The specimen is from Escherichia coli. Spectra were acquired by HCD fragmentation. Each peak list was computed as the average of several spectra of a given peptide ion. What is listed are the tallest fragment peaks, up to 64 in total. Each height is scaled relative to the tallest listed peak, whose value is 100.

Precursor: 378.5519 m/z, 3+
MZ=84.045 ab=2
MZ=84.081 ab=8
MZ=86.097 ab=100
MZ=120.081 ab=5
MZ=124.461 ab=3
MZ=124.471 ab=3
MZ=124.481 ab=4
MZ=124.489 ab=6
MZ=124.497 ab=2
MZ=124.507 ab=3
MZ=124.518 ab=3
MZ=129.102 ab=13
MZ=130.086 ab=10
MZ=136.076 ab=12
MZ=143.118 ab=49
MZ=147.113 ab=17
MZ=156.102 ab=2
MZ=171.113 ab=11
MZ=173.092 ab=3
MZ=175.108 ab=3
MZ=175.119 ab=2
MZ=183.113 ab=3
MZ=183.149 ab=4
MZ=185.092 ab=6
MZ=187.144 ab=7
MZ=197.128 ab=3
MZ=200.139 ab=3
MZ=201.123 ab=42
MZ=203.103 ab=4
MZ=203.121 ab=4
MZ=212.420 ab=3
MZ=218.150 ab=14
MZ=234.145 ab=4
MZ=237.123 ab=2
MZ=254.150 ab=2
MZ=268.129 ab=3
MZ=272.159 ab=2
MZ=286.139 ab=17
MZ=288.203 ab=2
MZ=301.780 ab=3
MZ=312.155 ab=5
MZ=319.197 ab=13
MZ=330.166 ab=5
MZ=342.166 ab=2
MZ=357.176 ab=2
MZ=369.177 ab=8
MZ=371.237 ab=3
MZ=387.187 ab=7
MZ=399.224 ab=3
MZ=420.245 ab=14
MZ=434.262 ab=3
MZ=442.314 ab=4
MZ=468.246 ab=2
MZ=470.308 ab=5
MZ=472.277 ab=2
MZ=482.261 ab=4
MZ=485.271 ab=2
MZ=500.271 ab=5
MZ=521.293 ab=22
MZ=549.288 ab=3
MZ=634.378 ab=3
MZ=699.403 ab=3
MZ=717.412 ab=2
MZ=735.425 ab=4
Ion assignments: 147.113 y1+; 218.150 y2+; 319.197 y3+; 420.245 y4+; 521.293 y5+; 634.378 y6+; 735.425 y7+; 171.113 b2+; 286.139 b3+; 399.224 b4+; 500.271 b5+; 129.102 y1-H2O+; 130.086 y1-NH3+; 200.139 y2-H2O+; 201.123 y2-NH3+; 717.412 y7-H2O+; 268.129 b3-H2O+; 143.118 a2+; 472.277 a5+; 173.092 int. TA; 175.108 int. TT-CO; 185.092 int. TT-H2O; 203.103 int. TT; 312.155 int. DIT-H2O; 330.166 int. DIT; 84.081 imm(K-NH3); 86.097 imm(L/I)
Best candidate: GLDITITTTAK
Match confidence: confident, 99%
Elemental formula: C49H88N12O18 | Monoisotopic mass: 1132.6340 Da | Bonds covered: 9 of 10 | Protein: Large ribosomal subunit protein uL5 (rplE, P62399) | Organism: Escherichia coli | Stretches of unproven order: G1-L2